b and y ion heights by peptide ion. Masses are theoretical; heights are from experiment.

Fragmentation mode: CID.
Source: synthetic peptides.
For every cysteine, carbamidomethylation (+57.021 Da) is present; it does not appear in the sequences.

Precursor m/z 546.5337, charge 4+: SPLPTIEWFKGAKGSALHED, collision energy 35
	185.092[35] b2
	257.119[2] y4^2
	263.087[11] y2
	286.143[3] y8^3
	292.637[2] y5^2
	298.176[100] b3
	309.823[1] y9^3
	328.830[2] y10^3
	336.153[2] y6^2
	364.664[4] y7^2
	371.528[7] y11^3
	395.229[6] b4
	400.146[13] y3
	420.551[10] y12^3
	428.712[4] y8^2
	464.230[8] y9^2
	482.577[48] y13^3
	492.741[42] y10^2
	496.277[74] b5
	556.788[8] y11^2
	563.286[27] y15^3
	584.267[20] y5
	596.969[72] y16^3
	609.361[22] b6
	628.837[18] b11^2
	641.016[52] b18^3
	664.356[15] b12^2
	671.299[39] y6
	699.365[36] y19^3
	723.362[58] y13^2
	728.321[48] y7
	728.403[48] b13^2
	738.403[14] b7
	787.884[31] y14^2
	800.430[1] b15^2
	844.426[46] y15^2
	856.416[3] y8
	892.491[2] b17^2
	894.949[26] y16^2
	924.483[3] b8
	927.453[6] y9
	943.476[13] y17^2
	961.020[1] b18^2
	984.474[4] y10
	1025.542[1] b19^2
	1071.551[1] b9
	1112.569[1] y11
	1327.704[1] b12

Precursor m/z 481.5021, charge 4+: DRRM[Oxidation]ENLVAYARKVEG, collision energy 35
	143.417[1] b3^3
	192.429[2] b4^3
	205.082[9] y2
	214.622[8] b3^2
	220.466[1] y6^3
	235.443[4] b5^3
	272.135[3] b2
	273.457[3] b6^3
	274.820[1] y7^3
	288.140[2] b4^2
	298.500[2] y8^3
	304.150[7] y3
	311.152[6] b7^3
	330.195[7] y6^2
	331.522[3] y9^3
	344.175[10] b8^3
	352.661[18] b5^2
	369.217[10] y10^3
	407.231[15] y11^3
	409.682[40] b6^2
	411.727[31] y7^2
	422.208[19] b10^3
	428.236[8] b3
	432.245[19] y4
	445.887[12] b11^3
	447.246[100] y8^2
	450.245[20] y12^3
	496.780[30] y9^2
	497.921[39] b12^3
	499.257[12] y13^3
	515.759[79] b8^2
	540.619[62] b13^3
	551.277[77] b9^2
	551.291[77] y14^3
	573.642[88] b14^3
	575.272[24] b4
	588.346[20] y5
	603.325[15] y15^3
	610.343[31] y11^2
	616.656[42] b15^3
	632.809[32] b10^2
	659.383[21] y6
	668.327[6] b11^2
	674.865[9] y12^2
	704.314[2] b5
	746.378[2] b12^2
	748.382[10] y13^2
	810.425[1] b13^2
	818.357[8] b6
	822.447[14] y7
	826.433[1] y14^2
	893.484[15] y8
	924.481[1] b15^2
	992.552[2] y9
	1030.510[1] b8
	1101.547[1] b9
	1219.679[1] y11

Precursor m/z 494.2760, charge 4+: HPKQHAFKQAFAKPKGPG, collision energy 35
	173.092[5] y2
	182.111[1] b3^2
	195.124[1] y6^3
	210.115[1] b5^3
	228.134[2] y5^2
	230.114[4] y3
	235.119[6] b2
	246.140[1] b4^2
	267.825[1] y8^3
	282.817[2] b7^3
	291.504[1] y9^3
	292.182[2] y6^2
	314.669[3] b5^2
	325.515[1] b8^3
	334.191[1] y10^3
	350.188[10] b6^2
	358.208[2] y4
	363.214[3] b3
	368.202[2] b9^3
	376.889[2] y11^3
	401.235[8] y8^2
	423.722[5] b7^2
	436.753[16] y9^2
	440.904[6] b11^3
	449.591[20] y13^3
	455.261[31] y5
	464.583[7] b12^3
	487.770[100] b8^2
	491.272[1] b4
	500.782[4] y10^2
	507.281[4] b13^3
	537.963[4] y15^3
	551.799[1] b9^2
	564.830[9] y11^2
	580.662[11] y16^3
	582.330[8] b15^3
	583.356[9] y6
	587.317[7] b10^2
	601.337[4] b16^3
	613.013[58] y17^3
	628.331[8] b5
	633.688[3] b17^3
	638.364[25] y12^2
	654.393[12] y7
	660.852[3] b11^2
	696.370[12] b12^2
	699.369[2] b6
	742.412[5] y14^2
	760.418[3] b13^2
	801.462[5] y8
	806.441[5] y15^2
	846.437[1] b7
	870.489[1] y16^2
	872.499[3] y9
	901.502[1] b16^2
	1000.557[1] y10
	1173.628[1] b10

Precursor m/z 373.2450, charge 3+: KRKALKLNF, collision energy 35
	143.105[1] b2^2
	166.086[100] y1
	207.153[3] b3^2
	242.671[2] b4^2
	261.158[1] y4^2
	280.129[4] y2
	285.203[5] b2
	299.213[11] b5^2
	317.700[8] y5^2
	363.261[26] b6^2
	393.213[1] y3
	413.298[5] b3
	417.266[7] y7^2
	419.803[24] b7^2
	476.824[76] b8^2
	484.335[2] b4
	495.316[10] y8^2
	521.308[8] y4
	597.419[15] b5
	634.392[5] y5
	705.429[4] y6
	725.514[1] b6
	833.524[1] y7
	838.599[1] b7

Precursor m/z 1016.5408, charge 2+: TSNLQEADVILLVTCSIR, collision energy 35
	288.203[1] y2
	303.130[1] b3
	375.235[4] y3
	416.214[3] b4
	535.266[19] y4
	544.273[3] b5
	587.355[1] y10^2
	636.313[100] y5
	673.315[4] b6
	680.387[1] y12^2
	735.382[81] y6
	744.352[3] b7
	848.466[63] y7
	859.379[7] b8
	865.479[2] y15^2
	922.501[3] y16^2
	958.448[19] b9
	961.550[66] y8
	1071.532[22] b10
	1074.634[53] y9
	1173.702[13] y10
	1184.616[23] b11
	1288.729[20] y11
	1297.700[28] b12
	1359.766[21] y12
	1396.768[29] b13
	1488.809[15] y13
	1497.816[7] b14
	1616.868[7] y14
	1657.847[1] b15
	1729.952[1] y15
	1744.879[1] b16
	1843.995[1] y16
	1857.963[1] b17

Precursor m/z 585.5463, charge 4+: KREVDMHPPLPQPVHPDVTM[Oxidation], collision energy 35
	166.053[6] y1
	210.119[1] b5^3
	257.161[1] b4^2
	267.101[12] y2
	285.203[1] b2
	299.485[1] b7^3
	314.674[1] b5^2
	331.836[1] b8^3
	358.158[2] y6^2
	364.187[1] b9^3
	366.169[1] y3
	380.195[2] b6^2
	401.882[4] b10^3
	414.246[1] b3
	434.233[4] b11^3
	448.724[11] b7^2
	456.218[8] y8^2
	476.919[100] b12^3
	481.196[1] y4
	497.250[5] b8^2
	509.270[2] b13^3
	513.314[2] b4
	520.247[5] y9^2
	527.601[2] y14^3
	542.292[5] b14^3
	545.777[2] b9^2
	568.774[15] y10^2
	571.281[12] y15^3
	578.249[3] y5
	587.979[1] b15^3
	602.319[45] b10^2
	609.624[1] y16^3
	620.330[1] b16^3
	625.316[1] y11^2
	628.341[30] b5
	650.845[3] b11^2
	658.672[8] b17^3
	673.842[1] y12^2
	714.874[39] b12^2
	715.308[39] y6
	722.369[4] y13^2
	737.694[3] y19^3
	759.382[2] b6
	763.401[2] b13^2
	812.935[10] b14^2
	814.376[7] y7
	856.418[1] y15^2
	881.464[6] b15^2
	896.441[9] b7
	911.429[38] y8
	963.466[1] y17^2
	987.504[1] b17^2
	993.493[1] b8
	1039.488[1] y9
	1087.562[1] b19^2
	1136.541[1] y10
	1203.630[1] b10
	1300.683[1] b11

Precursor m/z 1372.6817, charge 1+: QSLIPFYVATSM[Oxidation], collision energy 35
	425.170[3] y4
	442.266[1] b4
	524.238[6] y5
	539.319[1] b5
	686.387[4] b6
	687.302[7] y6
	834.370[1] y7
	849.451[8] b7
	931.423[100] y8
	948.519[15] b8
	1019.556[7] b9
	1044.507[6] y9
	1120.604[13] b10
	1157.591[3] y10
	1207.636[12] b11
	1244.623[1] y11

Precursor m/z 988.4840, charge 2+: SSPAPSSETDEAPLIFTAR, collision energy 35
	343.161[2] b4
	347.204[2] y3
	440.214[1] b5
	494.272[13] y4
	509.290[1] y9^2
	527.246[1] b6
	607.356[3] y5
	614.278[1] b7
	617.327[2] y11^2
	720.440[1] y6
	725.365[1] y13^2
	743.321[2] b8
	817.407[100] y15^2
	817.493[100] y7
	844.368[2] b9
	852.926[1] y16^2
	888.530[14] y8
	901.452[98] y17^2
	944.968[3] y18^2
	959.395[4] b10
	1017.573[9] y9
	1088.438[3] b11
	1132.600[5] y10
	1159.475[7] b12
	1233.647[9] y11
	1256.528[1] b13
	1362.690[4] y12
	1369.612[1] b14
	1449.722[3] y13
	1482.696[9] b15
	1536.754[1] y14
	1629.764[2] b16
	1633.807[13] y15
	1704.844[1] y16
	1730.812[1] b17
	1801.849[1] b18
	1801.897[1] y17